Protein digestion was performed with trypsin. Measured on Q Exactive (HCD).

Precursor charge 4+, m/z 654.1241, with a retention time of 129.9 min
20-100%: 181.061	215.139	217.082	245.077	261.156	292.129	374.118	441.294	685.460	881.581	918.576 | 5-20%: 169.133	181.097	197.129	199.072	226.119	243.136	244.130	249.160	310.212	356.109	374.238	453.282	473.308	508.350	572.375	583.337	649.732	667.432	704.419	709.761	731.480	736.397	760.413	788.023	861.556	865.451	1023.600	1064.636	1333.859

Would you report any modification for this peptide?
No modification to report.

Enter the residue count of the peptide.
22 residues.

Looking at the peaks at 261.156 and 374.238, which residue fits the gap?
Gap: 113.082 | Match: leucine or isoleucine (L/I) | Residue mass: 113.084

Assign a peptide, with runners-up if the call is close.
DEEIYQNFIKPLNKPVIVVINK (prob. 0.99)

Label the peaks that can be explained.
169.133 -> internal-PV-CO | 197.129 -> internal-PV | 215.139 -> internal-EI-CO | 217.082 -> a2 | 243.136 -> internal-EI | 244.130 -> y2-NH3 | 245.077 -> b2 | 261.156 -> y2 | 292.129 -> internal-YQ | 310.212 -> internal-PVI | 356.109 -> b3-H2O | 374.118 -> b3 | 374.238 -> y3 | 441.294 -> y8²⁺ | 453.282 -> internal-KPLN | 473.308 -> y4 | 508.350 -> internal-PVIVV | 572.375 -> y5 | 667.432 -> y12²⁺ | 685.460 -> y6 | 709.761 -> y18³⁺ | 731.480 -> y13²⁺ | 788.023 -> y14²⁺ | 861.556 -> y15²⁺ | 881.581 -> y8 | 918.576 -> y16²⁺ | 1333.859 -> y12